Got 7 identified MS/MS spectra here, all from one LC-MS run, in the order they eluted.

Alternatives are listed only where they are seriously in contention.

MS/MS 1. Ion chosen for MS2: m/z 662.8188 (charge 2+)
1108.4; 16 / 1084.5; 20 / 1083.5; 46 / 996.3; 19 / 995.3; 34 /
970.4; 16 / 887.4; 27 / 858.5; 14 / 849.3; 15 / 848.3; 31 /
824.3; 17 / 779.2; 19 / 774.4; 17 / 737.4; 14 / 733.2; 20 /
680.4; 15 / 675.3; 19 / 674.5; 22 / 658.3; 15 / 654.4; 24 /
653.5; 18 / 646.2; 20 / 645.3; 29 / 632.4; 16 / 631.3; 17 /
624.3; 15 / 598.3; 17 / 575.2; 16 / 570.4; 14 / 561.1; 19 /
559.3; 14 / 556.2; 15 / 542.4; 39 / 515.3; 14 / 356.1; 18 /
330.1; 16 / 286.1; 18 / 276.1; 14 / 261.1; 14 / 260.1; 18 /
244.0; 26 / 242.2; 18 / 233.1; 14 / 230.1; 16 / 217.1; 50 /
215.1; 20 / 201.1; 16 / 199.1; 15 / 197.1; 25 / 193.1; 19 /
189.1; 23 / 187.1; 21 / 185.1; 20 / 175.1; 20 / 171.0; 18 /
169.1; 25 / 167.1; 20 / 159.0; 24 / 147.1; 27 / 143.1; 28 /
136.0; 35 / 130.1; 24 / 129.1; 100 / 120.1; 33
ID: SELFDTAGVEEK
P(correct): 99%
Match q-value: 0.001
Protein match: Dynactin subunit 1 (A0A913XQ75)
Neutral mass: 1323.623 Da
Identified fragments: 147.1: y1 | 276.1: y2 | 561.1: y5 | 733.2: y7 | 848.3: y8 | 995.3: y9 | 1108.4: y10 | 217.1: b2 | 330.1: b3 | 129.1: y1-H2O | 199.1: b2-H2O | 189.1: a2 | 120.1: immonium F | 849.3: y8 isotope | 996.3: y9 isotope

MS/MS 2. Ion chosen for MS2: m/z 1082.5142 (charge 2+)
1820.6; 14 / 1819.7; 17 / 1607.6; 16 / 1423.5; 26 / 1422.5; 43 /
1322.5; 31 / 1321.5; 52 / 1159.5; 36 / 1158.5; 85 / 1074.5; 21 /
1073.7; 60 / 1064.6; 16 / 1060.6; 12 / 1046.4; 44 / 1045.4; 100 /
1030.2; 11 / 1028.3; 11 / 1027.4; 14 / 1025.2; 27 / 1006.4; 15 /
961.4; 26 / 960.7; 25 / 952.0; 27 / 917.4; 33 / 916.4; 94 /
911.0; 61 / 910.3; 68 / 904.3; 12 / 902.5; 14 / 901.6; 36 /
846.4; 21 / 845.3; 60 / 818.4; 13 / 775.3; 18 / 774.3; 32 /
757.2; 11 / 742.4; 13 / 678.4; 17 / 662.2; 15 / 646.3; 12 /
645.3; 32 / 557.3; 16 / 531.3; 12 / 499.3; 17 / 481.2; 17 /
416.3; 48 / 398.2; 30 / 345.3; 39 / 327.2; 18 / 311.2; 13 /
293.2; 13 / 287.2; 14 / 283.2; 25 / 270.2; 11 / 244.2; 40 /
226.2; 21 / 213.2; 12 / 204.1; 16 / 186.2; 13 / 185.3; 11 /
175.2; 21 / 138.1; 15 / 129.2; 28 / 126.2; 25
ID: DKTPDGQTYLEAAENDQLR
P(correct): 99%
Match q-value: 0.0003
Protein match: Myotrophin (A0A913X622)
Neutral mass: 2163.014 Da
Identified fragments: 175.2: y1 | 416.3: y3 | 531.3: y4 | 645.3: y5 | 774.3: y6 | 845.3: y7 | 916.4: y8 | 1045.4: y9 | 1158.5: y10 | 1321.5: y11 | 1422.5: y12 | 1607.6: y14 | 1819.7: y16 | 910.3: y16++ | 1025.2: y18++ | 345.3: b3 | 557.3: b5 | 742.4: b7 | 1006.4: b9 | 270.2: y2-H2O | 398.2: y3-H2O | 757.2: y6-NH3 | 1027.4: y9-H2O | 952.0: y17-H2O++ | 327.2: b3-H2O | 1073.7: precursor-H2O++ | 646.3: y5 isotope | 775.3: y6 isotope | 846.4: y7 isotope | 917.4: y8 isotope | 1046.4: y9 isotope | 1159.5: y10 isotope | 1322.5: y11 isotope | 1423.5: y12 isotope | 1820.6: y16 isotope

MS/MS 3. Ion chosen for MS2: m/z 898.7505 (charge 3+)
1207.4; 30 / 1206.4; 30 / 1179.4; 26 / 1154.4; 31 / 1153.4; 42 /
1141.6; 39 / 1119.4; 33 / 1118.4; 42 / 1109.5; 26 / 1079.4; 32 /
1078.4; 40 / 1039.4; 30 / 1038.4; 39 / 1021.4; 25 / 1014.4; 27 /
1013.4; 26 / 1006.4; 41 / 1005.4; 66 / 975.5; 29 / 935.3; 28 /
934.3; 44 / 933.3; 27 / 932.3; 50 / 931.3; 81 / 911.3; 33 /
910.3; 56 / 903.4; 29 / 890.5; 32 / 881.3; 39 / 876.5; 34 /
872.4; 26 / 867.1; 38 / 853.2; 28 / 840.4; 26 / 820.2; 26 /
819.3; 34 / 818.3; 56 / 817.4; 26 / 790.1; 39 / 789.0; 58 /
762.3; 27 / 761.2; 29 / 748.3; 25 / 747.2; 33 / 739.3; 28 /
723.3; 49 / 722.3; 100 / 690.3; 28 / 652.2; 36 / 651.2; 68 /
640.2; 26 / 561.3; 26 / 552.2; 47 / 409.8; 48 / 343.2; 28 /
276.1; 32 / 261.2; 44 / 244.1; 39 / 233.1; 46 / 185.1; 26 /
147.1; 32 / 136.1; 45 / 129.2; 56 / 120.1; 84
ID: [Acetyl]-AATHEVAPDALPYYDQGYEETGVR
P(correct): 99%
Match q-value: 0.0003
Protein match: Pre-mRNA-splicing factor SPF27 (A0A913XEW3)
Neutral mass: 2693.230 Da
Identified fragments: 561.3: y5 | 690.3: y6 | 853.2: y7 | 910.3: y8 | 1038.4: y9 | 1153.4: y10 | 789.0: y13++ | 881.3: y15++ | 185.1: b2 | 552.2: b5 | 651.2: b6 | 722.3: b7 | 934.3: b9 | 1005.4: b10 | 1118.4: b11 | 1021.4: y9-NH3 | 1013.4: y18-H2O++ | 136.1: immonium Y | 652.2: b6 isotope | 723.3: b7 isotope | 911.3: y8 isotope | 935.3: b9 isotope | 1006.4: b10 isotope | 1039.4: y9 isotope | 1119.4: b11 isotope | 1154.4: y10 isotope

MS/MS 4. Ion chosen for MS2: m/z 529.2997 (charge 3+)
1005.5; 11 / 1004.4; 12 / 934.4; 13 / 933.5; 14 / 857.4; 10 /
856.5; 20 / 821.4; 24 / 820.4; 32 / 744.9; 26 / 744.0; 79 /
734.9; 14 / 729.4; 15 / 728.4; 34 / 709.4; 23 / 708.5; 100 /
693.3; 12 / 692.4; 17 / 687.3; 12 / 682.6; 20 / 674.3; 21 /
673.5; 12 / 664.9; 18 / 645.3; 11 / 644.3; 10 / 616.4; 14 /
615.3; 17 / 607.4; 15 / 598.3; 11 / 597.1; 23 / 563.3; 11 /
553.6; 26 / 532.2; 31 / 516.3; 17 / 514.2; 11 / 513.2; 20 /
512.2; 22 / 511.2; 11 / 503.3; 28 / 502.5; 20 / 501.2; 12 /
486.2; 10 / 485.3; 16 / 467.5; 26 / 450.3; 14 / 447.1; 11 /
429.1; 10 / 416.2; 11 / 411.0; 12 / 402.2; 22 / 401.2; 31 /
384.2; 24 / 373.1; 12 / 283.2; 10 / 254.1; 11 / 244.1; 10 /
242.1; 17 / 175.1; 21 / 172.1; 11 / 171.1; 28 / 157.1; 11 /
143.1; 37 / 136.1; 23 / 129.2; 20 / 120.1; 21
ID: VASDEDLKLVDLLR
P(correct): 99%
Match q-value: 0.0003
Protein match: Sorting nexin (A0A913WNZ4)
Neutral mass: 1584.877 Da
Identified fragments: 175.1: y1 | 401.2: y3 | 516.3: y4 | 615.3: y5 | 728.4: y6 | 856.5: y7 | 429.1: y7++ | 485.3: y8++ | 607.4: y10++ | 664.9: y11++ | 708.5: y12++ | 744.0: y13++ | 171.1: b2 | 373.1: b4 | 157.1: y1-H2O | 143.1: a2 | 729.4: y6 isotope | 857.4: y7 isotope

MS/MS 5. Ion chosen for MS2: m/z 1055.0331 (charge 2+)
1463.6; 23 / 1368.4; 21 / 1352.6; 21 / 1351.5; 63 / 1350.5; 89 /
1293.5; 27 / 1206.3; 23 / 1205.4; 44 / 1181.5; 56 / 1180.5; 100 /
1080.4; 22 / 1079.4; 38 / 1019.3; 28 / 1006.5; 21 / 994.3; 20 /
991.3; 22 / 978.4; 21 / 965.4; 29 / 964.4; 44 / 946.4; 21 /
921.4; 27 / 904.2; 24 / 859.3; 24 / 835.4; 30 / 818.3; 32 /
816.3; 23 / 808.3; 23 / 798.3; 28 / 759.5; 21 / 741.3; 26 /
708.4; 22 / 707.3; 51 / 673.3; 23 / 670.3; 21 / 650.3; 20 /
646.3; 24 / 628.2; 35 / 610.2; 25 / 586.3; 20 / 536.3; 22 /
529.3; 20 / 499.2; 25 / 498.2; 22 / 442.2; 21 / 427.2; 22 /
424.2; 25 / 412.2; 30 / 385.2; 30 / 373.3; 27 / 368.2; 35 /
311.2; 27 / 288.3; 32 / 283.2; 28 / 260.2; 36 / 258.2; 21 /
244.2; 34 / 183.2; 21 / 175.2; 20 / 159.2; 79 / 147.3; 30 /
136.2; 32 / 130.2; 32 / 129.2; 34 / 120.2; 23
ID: AATWSELGITDEQGNYLIK
P(correct): 99%
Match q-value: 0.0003
Protein match: Peptidase M12B domain-containing protein (A0A913XFU9)
Neutral mass: 2108.052 Da
Identified fragments: 147.3: y1 | 260.2: y2 | 373.3: y3 | 536.3: y4 | 650.3: y5 | 707.3: y6 | 835.4: y7 | 964.4: y8 | 1079.4: y9 | 1180.5: y10 | 1293.5: y11 | 1350.5: y12 | 1463.6: y13 | 1019.3: y18++ | 244.2: b3 | 646.3: b6 | 759.5: b7 | 816.3: b8 | 946.4: y8-H2O | 412.2: b4-H2O | 499.2: b5-H2O | 628.2: b6-H2O | 741.3: b7-H2O | 798.3: b8-H2O | 136.2: immonium Y | 159.2: immonium W | 708.4: y6 isotope | 965.4: y8 isotope | 1080.4: y9 isotope | 1181.5: y10 isotope | 1351.5: y12 isotope

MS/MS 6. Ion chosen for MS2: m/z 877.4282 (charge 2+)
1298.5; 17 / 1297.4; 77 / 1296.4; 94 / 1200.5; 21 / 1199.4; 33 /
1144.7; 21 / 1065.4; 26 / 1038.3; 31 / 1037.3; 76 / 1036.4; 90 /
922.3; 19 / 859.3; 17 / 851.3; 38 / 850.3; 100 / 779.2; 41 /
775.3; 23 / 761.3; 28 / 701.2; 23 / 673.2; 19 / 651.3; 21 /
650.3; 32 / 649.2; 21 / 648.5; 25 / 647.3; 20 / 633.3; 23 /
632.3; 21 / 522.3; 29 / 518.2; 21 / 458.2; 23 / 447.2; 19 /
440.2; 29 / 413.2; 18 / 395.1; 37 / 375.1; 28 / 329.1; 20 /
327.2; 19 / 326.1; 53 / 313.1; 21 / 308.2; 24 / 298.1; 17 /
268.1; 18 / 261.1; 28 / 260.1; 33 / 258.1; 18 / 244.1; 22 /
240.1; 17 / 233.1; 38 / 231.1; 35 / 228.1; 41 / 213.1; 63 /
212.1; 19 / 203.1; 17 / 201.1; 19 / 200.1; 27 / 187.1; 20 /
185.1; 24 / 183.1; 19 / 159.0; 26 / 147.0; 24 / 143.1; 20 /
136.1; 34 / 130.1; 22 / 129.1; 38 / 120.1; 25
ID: ETLNPYWAEQFDLK
P(correct): 99%
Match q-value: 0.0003
Neutral mass: 1752.842 Da
Identified fragments: 147.0: y1 | 260.1: y2 | 375.1: y3 | 522.3: y4 | 650.3: y5 | 779.2: y6 | 850.3: y7 | 1036.4: y8 | 1199.4: y9 | 1296.4: y10 | 231.1: b2 | 458.2: b4 | 632.3: y5-H2O | 633.3: y5-NH3 | 761.3: y6-H2O | 326.1: b3-H2O | 440.2: b4-H2O | 701.2: b6-NH3 | 203.1: a2 | 120.1: immonium F | 136.1: immonium Y | 159.0: immonium W | 851.3: y7 isotope | 1200.5: y9 isotope | 1297.4: y10 isotope

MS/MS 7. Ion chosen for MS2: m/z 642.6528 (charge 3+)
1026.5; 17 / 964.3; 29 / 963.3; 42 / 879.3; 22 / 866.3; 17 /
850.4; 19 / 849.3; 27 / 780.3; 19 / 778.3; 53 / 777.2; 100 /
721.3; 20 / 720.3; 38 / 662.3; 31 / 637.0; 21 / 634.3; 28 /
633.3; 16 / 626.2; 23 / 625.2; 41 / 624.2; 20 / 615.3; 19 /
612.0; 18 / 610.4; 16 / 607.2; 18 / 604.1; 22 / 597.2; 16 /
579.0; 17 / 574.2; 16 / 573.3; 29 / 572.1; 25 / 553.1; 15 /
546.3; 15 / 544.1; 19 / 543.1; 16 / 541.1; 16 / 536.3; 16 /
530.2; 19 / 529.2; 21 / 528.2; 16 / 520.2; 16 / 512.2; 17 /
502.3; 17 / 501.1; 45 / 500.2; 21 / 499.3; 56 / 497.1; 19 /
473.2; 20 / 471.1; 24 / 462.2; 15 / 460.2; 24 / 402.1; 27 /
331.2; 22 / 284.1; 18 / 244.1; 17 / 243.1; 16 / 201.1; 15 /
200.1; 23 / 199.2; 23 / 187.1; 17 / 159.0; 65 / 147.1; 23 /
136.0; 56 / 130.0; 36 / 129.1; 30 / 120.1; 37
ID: RENVYDWNEFLELAK
P(correct): 99%
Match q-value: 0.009
Neutral mass: 1924.937 Da
Identified fragments: 147.1: y1 | 331.2: y3 | 460.2: y4 | 573.3: y5 | 720.3: y6 | 849.3: y7 | 499.3: b4 | 662.3: b5 | 777.2: b6 | 963.3: b7 | 130.0: y1-NH3 | 634.3: a5 | 129.1: a1 or y1-H2O | 473.2: b7-H2O++ or y8-H2O++ | 120.1: immonium F | 136.0: immonium Y | 159.0: immonium W | 500.2: b4 isotope | 721.3: y6 isotope | 778.3: b6 isotope | 850.4: y7 isotope | 964.3: b7 isotope

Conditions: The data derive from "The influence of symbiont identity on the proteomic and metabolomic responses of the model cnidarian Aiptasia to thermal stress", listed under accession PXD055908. Sample organism: Exaiptasia diaphana. The study asks how the identity of the dinoflagellate symbiont (native Breviolum minutum versus non-native Symbiodinium microadriaticum or Durusdinium trenchii) shapes the host proteome and metabolome response of the anemone Aiptasia to heat stress. Inoculated anemones were kept at control temperature or ramped to 32 °C, with 5 replicate jars per symbiont and temperature, and the host fraction was analysed. Host fraction separated from symbionts by centrifugation, freeze-dried; proteins from metabolite-extraction pellet by filter-aided prep (SDC, reduction, alkylation, trypsin), C18 desalting; nanoLC C18 gradient, Orbitrap Fusion Lumos DDA top-20 HCD, ion-trap MS2. Experimental condition: material: host tissue fraction (symbionts removed). The digestion used trypsin. How were the spectra acquired? On Orbitrap Fusion Lumos, using HCD. The fragment scans are low resolution (about ±0.5 m/z).